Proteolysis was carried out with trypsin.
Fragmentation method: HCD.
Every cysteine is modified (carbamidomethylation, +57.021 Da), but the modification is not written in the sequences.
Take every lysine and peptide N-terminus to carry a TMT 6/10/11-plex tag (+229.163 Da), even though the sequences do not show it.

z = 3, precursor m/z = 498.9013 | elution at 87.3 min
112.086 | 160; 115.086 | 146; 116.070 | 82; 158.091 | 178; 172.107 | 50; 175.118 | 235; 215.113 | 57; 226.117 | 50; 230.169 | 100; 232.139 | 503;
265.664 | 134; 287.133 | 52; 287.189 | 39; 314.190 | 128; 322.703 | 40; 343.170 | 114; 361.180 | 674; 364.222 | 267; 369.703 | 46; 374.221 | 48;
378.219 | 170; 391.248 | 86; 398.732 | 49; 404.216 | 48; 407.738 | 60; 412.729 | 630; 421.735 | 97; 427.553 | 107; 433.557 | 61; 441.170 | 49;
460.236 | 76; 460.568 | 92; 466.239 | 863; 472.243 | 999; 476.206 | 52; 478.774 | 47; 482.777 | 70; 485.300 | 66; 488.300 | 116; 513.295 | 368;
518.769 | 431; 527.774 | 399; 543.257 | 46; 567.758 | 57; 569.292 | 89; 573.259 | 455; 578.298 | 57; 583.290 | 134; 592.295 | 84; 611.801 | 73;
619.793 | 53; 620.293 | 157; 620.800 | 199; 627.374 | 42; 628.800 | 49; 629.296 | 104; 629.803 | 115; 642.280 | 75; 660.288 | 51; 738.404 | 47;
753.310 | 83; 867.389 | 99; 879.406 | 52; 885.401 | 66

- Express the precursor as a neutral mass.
  Evaluating 3 × (m/z − 1.00728) gives 1493.682 Da.

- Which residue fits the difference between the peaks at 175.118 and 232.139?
  Subtraction gives 57.021, which matches the residue mass of glycine (G) (57.021).

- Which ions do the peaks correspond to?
  175.118: y1 +R; 232.139: y2 +G; 361.180: y3 +E; 476.206: y4 +D; 573.259: y5 +P; 287.133: y5 2+; 287.189: b1 +G; 374.221: b2 +S; 265.664: b3 2+ +R; 627.374: b4 +P; 314.190: b4 2+; 378.219: b5 2+ +Q; 567.758: b8 2+ +S(ph)PD; 158.091: y1-NH3; 215.113: y2-NH3; 343.170: y3-H2O; 642.280: y6-H3PO4; 867.389: y8-H3PO4; 513.295: b3-NH3; 738.404: b5-NH3; 369.703: b5-NH3 2+; 412.729: b6-H3PO4 2+; 518.769: b8-H3PO4 2+; 583.290: b9-H3PO4 2+; 611.801: b10-H3PO4 2+; 466.239: p-H3PO4 3+; 226.117: int PQ; 112.086: immonium R-NH3; 230.169: whole tag

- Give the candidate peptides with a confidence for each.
  - GSRPQS(ph)PDEGR | 99%

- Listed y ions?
  y1, y2, y3, y4 and y5.

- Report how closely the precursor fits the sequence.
  The calculated m/z comes out at 498.9015, for an error of -0.4 ppm.